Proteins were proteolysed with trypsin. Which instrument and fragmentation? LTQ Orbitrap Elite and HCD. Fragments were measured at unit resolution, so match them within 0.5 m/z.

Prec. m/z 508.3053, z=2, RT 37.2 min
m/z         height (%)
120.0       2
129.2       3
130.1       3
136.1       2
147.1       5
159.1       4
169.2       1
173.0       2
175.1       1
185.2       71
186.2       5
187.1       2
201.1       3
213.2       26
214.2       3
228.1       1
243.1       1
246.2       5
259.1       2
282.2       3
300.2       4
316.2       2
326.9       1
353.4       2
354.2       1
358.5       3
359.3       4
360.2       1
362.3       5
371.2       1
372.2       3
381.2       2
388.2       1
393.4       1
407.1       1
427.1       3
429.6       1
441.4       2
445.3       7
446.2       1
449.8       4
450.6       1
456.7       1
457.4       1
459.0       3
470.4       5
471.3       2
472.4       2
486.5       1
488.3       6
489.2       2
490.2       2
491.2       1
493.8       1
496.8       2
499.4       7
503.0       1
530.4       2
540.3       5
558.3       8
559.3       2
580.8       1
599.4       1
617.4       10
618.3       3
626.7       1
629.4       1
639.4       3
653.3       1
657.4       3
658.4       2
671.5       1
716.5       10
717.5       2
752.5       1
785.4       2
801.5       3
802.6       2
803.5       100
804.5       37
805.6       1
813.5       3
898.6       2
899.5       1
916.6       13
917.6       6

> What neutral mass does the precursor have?
Neutral mass = 2 × (m/z − 1.00728) = 1014.596 Da.

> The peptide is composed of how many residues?
9 residues long.

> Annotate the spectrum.
147.1	y1
246.2	y2
359.3	y3
488.3	y4
617.4	y5
716.5	y6
803.5	y7
916.6	y8
213.2	b2
300.2	b3
657.4	b6
129.2	y1-H2O
130.1	y1-NH3
470.4	y4-H2O
898.6	y8-H2O
282.2	b3-H2O
639.4	b6-H2O
185.2	a2
499.4	p-H2O++
360.2	y3 iso1
489.2	y4 iso1
618.3	y5 iso1
658.4	b6 iso1
717.5	y6 iso1
804.5	y7 iso1
917.6	y8 iso1

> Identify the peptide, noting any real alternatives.
VLSVEELVK, 0.99

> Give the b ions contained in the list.
b2, b3 and b6.

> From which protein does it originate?
ABC transporter related (Ccel_2703, B8I7E4, Ruminiclostridium cellulolyticum), residues 7 to 15.

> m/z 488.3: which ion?
The peak at m/z 488.3 is y4: the last 4 residues (ELVK), charge 1+.

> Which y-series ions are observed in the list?
y1, y2, y3, y4, y5, y6, y7 and y8.